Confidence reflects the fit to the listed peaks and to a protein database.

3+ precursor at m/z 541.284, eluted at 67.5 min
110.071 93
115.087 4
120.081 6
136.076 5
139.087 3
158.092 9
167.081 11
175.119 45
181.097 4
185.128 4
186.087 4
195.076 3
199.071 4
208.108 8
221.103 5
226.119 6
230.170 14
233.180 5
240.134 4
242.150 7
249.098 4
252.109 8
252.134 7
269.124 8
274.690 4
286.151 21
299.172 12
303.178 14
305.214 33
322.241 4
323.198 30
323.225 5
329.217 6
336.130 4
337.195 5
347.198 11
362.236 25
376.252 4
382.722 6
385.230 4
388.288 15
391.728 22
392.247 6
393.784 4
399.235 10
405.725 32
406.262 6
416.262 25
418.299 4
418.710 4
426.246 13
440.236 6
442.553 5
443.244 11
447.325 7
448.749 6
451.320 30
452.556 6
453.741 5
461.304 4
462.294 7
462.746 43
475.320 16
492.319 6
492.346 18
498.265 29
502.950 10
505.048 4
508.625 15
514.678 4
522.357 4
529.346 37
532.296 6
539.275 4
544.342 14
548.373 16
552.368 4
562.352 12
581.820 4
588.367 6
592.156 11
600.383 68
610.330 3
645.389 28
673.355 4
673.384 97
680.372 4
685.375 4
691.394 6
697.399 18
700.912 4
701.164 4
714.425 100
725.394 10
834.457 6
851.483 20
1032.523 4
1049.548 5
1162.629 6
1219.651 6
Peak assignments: 175.119 (y1), 303.178 (y2), 416.262 (y3), 529.346 (y4), 600.383 (y5), 714.425 (y6), 851.483 (y7), 426.246 (y7²⁺), 362.236 (b1), 475.320 (b2), 158.092 (y1-NH3), 286.151 (y2-NH3), 399.235 (y3-NH3), 697.399 (y6-NH3), 834.457 (y7-NH3), 1049.548 (y9-H3PO4), 1162.629 (y10-H3PO4), 581.820 (y10-H3PO4²⁺), 544.342 (b3-H3PO4), 673.384 (b4-H3PO4), 405.725 (b5-H3PO4²⁺), 462.746 (b6-H3PO4²⁺), 498.265 (b7-H3PO4²⁺), 447.325 (a2), 508.625 (precursor-H3PO4³⁺), 185.128 (internal AL), 186.087 (internal NA), 242.150 (internal LQ), 252.109 (internal HN), 299.172 (internal NAL), 110.071 (Imm-H), 305.214 (whole tag)
Best hit: (tmtpro)-GLS(ph)EHNALLQR
P(correct): 0.99
PTMs: a TMTpro tag on the N-terminus and phosphorylation on S3
Chemical formula: C60[13C]7H114N19[15N]2O23P
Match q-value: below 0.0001
Observed mass: 1620.830 Da

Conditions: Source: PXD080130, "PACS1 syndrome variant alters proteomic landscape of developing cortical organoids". Sampled organism(s): Homo sapiens. Experimental condition: material: cortical organoids. Protein digestion was performed with trypsin. Note that the data were acquired on Orbitrap Fusion Lumos with HCD fragmentation.